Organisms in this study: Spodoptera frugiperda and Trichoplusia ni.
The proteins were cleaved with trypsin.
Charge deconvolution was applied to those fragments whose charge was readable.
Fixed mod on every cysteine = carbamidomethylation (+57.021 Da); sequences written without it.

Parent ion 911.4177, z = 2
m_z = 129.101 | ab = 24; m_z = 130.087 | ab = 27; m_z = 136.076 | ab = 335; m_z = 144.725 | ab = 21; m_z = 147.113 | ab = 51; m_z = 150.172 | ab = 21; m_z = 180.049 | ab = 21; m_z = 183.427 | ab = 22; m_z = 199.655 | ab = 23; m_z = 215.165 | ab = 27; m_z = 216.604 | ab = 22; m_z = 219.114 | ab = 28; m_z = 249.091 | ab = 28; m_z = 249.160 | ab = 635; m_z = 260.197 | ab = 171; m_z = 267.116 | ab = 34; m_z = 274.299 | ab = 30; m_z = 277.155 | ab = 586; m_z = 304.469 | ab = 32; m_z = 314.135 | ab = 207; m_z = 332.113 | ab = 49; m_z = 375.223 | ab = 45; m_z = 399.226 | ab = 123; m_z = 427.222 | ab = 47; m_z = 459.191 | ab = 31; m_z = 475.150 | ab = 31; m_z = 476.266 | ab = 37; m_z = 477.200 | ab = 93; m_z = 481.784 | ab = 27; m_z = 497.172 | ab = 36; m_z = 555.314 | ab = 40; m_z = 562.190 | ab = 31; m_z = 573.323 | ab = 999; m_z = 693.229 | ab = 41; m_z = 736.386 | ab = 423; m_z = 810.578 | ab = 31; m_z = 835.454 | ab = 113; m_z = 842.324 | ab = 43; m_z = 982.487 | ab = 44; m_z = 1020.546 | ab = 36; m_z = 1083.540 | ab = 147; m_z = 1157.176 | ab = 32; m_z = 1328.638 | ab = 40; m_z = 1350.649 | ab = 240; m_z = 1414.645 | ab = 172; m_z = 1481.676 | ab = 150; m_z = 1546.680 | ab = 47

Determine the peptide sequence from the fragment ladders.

The precursor appears at m/z 911.4177 with charge 2+; its neutral mass is 1820.821 Da.

The y series is read from the C-terminus and starts from water plus a proton (19.018):
y1 147.113: +128.095 = K
y2 260.197: +113.084 = L/I
y3 375.223: +115.026 = D
y4 476.266: +101.043 = T
y5 573.323: +97.057 = P
y6 736.386: +163.063 = Y
y7 835.454: +99.068 = V
y8 982.487: +147.033 = M(+15.99)
y9 1083.540: +101.053 = T
y ion 1414.645: +331.105 = a gap, left open
Interval from the last y ion to the full peptide (MH+): 407.18 = a gap, left open

What the steps support is [gap 407.18][gap 331.105]TM(ox)VYPTDLK; they leave the rest open. L = Leu or Ile.

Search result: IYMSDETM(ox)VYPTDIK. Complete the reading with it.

IYM weighs 407.188, for the gap of 407.18.
SDE weighs 331.102, for the gap of 331.105.
Whole peptide: calculated 1820.821 Da, measured 1820.821.

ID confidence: very strong, 99%
Explained peaks:
mz,ion
147.113,y1
260.197,y2
375.223,y3
476.266,y4
573.323,y5
736.386,y6
835.454,y7
982.487,y8
1083.540,y9
1414.645,y12
277.155,b2
129.101,y1-H2O
130.087,y1-NH3
555.314,y5-H2O
1350.649,y12-CH4SO
1481.676,y13-CH4SO
249.160,a2
249.091,internal TM(ox)
314.135,internal PTD
477.200,internal ETM(ox)V
497.172,internal YMSD
136.076,Y immonium